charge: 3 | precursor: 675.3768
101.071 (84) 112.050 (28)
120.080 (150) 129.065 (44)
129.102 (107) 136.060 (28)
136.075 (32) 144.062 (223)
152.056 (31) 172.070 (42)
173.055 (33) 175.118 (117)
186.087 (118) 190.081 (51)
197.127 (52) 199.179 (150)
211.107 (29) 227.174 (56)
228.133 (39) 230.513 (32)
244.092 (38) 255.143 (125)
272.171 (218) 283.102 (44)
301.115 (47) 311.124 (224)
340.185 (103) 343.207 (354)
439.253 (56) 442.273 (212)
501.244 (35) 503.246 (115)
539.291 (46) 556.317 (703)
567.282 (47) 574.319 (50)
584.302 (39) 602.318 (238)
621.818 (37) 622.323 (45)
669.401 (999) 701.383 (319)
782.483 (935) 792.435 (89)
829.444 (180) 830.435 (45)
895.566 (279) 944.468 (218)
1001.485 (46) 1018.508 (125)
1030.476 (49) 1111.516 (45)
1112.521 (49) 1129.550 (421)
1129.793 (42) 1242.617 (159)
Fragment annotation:
ion	m/z
y1	175.118
y2	272.171
y3	343.207
y4	442.273
y5	556.317
y6	669.401
y7	782.483
y8	895.566
b2	197.127
b4	439.253
b5	602.318
b6	701.383
b7	829.444
b8	944.468
b9	1001.485
b10	1129.550
y2-NH3	255.143
y5-NH3	539.291
b5-H2O	584.302
b10-NH3	1112.521
a5	574.319
int. DG	173.055
int. GQ	186.087
int. II-CO	199.179
int. II	227.174
int. VQ	228.133
int. QD	244.092
int. QDG	301.115
int. PLE	340.185
int. PLEY	503.246
imm. Q	101.071
imm. Y	136.075
ID: VPLEYVQDGQIILNVAPR (0.98)
Modifications: none
Molecular formula: C92H150N24O27
Calculated monoisotopic mass: 2023.1102 Da
Matched intensity: 79%
Backbone bonds with an ion: 15 of 17
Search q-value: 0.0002
Protein: Stringent starvation protein B (VC_0577, Q9KUE4)
Precursor neutral mass: 2023.109 Da
Order not fixed by the main ion series: V1-P2, L3-E4

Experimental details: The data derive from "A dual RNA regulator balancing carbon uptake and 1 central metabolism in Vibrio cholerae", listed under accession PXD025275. organism=Vibrio cholerae O1 biovar El Tor str. N16961. Experimental condition: material: cell lysate immunoprecipitate; genotype: wild type with SPA-tagged vcdP over-expression plasmid; treatment: anti-FLAG pull-down; medium: LB; time: mid-log phase. Digested with trypsin. Instrument: Q Exactive Plus (fragmentation by HCD).